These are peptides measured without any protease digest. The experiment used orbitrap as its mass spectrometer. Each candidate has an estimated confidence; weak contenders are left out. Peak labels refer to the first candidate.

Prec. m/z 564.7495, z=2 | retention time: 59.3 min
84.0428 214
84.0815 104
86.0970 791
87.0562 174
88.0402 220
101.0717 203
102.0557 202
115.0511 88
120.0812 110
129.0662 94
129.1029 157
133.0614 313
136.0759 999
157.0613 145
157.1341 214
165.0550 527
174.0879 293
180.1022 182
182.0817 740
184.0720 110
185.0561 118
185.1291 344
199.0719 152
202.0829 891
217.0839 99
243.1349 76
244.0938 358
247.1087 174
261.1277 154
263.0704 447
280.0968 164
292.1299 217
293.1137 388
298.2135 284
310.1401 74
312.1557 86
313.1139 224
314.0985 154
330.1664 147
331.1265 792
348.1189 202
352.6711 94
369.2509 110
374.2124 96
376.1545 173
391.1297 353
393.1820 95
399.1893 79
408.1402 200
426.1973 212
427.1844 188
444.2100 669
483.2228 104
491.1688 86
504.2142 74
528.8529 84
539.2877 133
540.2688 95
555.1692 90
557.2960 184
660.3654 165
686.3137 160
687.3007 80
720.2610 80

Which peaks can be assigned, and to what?
y1 +Y 182.0817, y2 +Q 310.1401, b2 +NS 202.0829, b3 +E 331.1265, b4 +L 444.2100, b5 +I 557.2960, y2-H2O 292.1299, y2-NH3 293.1137, y3-NH3 408.1402, b2-H2O 184.0720, b2-NH3 185.0561, b3-H2O 313.1139, b3-NH3 314.0985, b4-H2O 426.1973, b4-NH3 427.1844, b5-H2O 539.2877, b5-NH3 540.2688, b6-H2O 686.3137, b6-NH3 687.3007, a1 87.0562, a2 174.0879, SE-H2O internal 199.0719, SE internal 217.0839, EL internal 243.1349, DQ internal 244.0938, IM(+15.99) internal 261.1277, M(+15.99)D internal 263.0704, SEL-H2O internal 312.1557, SEL internal 330.1664, LIM(+15.99) internal 374.2124, IM(+15.99)D internal 376.1545, M(+15.99)DQ internal 391.1297, IM(+15.99)DQ internal 504.2142, L/I immonium 86.0970, D immonium 88.0402, Q immonium 101.0717, E immonium 102.0557, Y immonium 136.0759

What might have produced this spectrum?
NSELIM(+15.99)DQY
P(correct): 99%
Other contenders: -

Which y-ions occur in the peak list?
y1 and y2.